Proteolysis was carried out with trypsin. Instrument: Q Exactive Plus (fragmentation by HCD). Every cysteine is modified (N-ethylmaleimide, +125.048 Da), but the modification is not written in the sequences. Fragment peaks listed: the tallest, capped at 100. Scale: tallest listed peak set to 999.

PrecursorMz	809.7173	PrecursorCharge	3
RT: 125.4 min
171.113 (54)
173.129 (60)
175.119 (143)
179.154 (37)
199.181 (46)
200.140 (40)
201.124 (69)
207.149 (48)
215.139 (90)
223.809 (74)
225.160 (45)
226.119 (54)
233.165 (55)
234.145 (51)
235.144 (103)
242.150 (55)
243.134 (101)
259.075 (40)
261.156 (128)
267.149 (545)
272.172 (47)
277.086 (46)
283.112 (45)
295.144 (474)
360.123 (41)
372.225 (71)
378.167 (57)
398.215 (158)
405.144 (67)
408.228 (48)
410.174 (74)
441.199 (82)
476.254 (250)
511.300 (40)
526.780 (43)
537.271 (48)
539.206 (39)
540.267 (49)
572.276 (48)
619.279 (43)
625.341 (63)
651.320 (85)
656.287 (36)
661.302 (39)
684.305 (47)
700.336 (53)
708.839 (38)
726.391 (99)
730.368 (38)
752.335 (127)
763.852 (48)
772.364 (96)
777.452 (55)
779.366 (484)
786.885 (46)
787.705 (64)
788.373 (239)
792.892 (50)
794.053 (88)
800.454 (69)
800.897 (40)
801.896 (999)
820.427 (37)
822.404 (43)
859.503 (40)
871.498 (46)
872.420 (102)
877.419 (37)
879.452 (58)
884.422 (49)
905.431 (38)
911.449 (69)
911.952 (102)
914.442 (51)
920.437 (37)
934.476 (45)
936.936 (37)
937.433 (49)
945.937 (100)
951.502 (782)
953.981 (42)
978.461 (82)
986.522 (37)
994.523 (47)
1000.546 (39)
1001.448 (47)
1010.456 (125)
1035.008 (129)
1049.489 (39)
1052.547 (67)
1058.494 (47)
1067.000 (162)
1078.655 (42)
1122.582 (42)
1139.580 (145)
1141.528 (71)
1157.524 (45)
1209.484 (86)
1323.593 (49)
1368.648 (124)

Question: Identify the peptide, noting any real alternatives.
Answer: FFLEM(+15.99)TVQEM(+15.99)STPQTNIHNK
Assignment confidence: 99%

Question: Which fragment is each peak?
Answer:
173.129	TV-CO internal
201.124	TV internal
215.139	LE-CO internal
226.119	PQ internal
243.134	LE internal
259.075	EM(+15.99)-H2O internal
261.156	y2
267.149	a2
277.086	EM(+15.99) internal
295.144	b2
398.215	y3
405.144	QEM(+15.99) internal
408.228	b3
476.254	y8++
511.300	y4
526.780	y9++
537.271	b4
625.341	y5
684.305	b5
726.391	y6
763.852	y13-NH3++
772.364	y13++
820.427	b7-CH4SO
872.420	y15++
884.422	b7
934.476	y8-NH3
936.936	y16-H2O++
937.433	y16-NH3++
945.937	y16++
951.502	y8
978.461	y17-CH4SO++
1001.448	y17-H2O++
1010.456	y17++
1035.008	y18-CH4SO++
1052.547	y9
1058.494	y18-NH3++
1067.000	y18++
1139.580	y10
1141.528	b9

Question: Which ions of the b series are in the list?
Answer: b2, b3, b4, b5, b7 and b9.

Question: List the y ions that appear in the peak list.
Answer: y2, y3, y4, y5, y6, y8, y9, y10, y13, y15, y16, y17 and y18.

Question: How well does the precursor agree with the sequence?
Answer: m/z (calc) = 809.7155; error = +2.2 ppm.